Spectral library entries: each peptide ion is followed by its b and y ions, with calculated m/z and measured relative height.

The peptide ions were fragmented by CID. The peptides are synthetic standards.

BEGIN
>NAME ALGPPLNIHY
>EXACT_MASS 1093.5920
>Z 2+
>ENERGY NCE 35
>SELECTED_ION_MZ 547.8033
# m/z (Th), Abund, annotation
182.081, 1, y1
185.128, 6, b2
242.150, 3, b3
319.140, 4, y2
339.203, 1, b4
378.706, 2, y6++
427.232, 51, y7++
432.224, 2, y3
436.255, 1, b5
455.743, 100, y8++
457.266, 6, b9++
512.285, 5, y9++
659.351, 2, y5
663.382, 1, b7
756.404, 18, y6
776.466, 2, b8
853.457, 8, y7
910.478, 32, y8
913.525, 1, b9
1023.562, 1, y9
END

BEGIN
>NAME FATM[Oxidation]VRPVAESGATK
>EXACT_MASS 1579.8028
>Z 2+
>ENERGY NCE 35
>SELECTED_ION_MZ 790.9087
# m/z (Th), Abund, annotation
248.160, 16, y2
319.198, 8, y3
320.160, 3, b3
332.169, 1, y7++
376.219, 15, y4
410.213, 3, b7++
430.230, 2, y9++
463.251, 98, y5
467.196, 6, b4
495.266, 4, b9++
559.787, 8, b10++
566.264, 3, b5
592.294, 19, y6
603.303, 7, b11++
631.332, 29, y12++
631.814, 29, b12++
663.331, 36, y7
667.332, 23, b13++
681.856, 40, y13++
717.375, 40, y14++
717.856, 40, b14++
722.365, 38, b6
762.399, 9, y8
819.418, 5, b7
859.452, 56, y9
918.487, 28, b8
989.524, 21, b9
1015.553, 25, y10
1114.621, 10, y11
1118.566, 100, b10
1205.598, 13, b11
1261.657, 1, y12
1262.620, 13, b12
1333.657, 59, b13
1362.705, 2, y13
1434.705, 34, b14
END

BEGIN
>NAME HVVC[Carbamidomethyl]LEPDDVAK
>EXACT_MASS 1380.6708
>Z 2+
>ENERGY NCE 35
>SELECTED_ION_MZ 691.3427
# m/z (Th), Abund, annotation
218.150, 1, y2
237.135, 18, b2
317.218, 4, y3
336.203, 5, b3
387.187, 1, y7++
432.245, 8, y4
496.234, 4, b4
523.745, 2, y9++
533.237, 1, b9++
547.272, 1, y5
573.279, 1, y10++
582.771, 1, b10++
609.318, 9, b5
618.290, 1, b11++
622.813, 1, y11++
644.325, 27, y6
738.360, 25, b6
773.368, 11, y7
835.413, 1, b7
886.452, 10, y8
950.440, 8, b8
1046.482, 26, y9
1065.467, 10, b9
1145.551, 100, y10
1164.535, 7, b10
1235.573, 7, b11
1244.619, 7, y11
END

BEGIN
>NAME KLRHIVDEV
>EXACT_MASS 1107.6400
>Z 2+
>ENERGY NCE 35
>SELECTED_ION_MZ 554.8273
# m/z (Th), Abund, annotation
242.186, 1, b2
247.129, 4, y2
268.177, 1, b4++
324.719, 2, b5++
356.187, 1, y6++
362.156, 4, y3
374.253, 15, b6++
398.287, 8, b3
431.767, 85, b7++
434.238, 1, y7++
461.224, 3, y4
490.780, 4, y8++
496.288, 100, b8++
535.346, 4, b4
574.308, 1, y5
648.430, 18, b5
711.367, 5, y6
747.499, 26, b6
862.526, 19, b7
867.468, 5, y7
980.552, 7, y8
991.568, 1, b8
END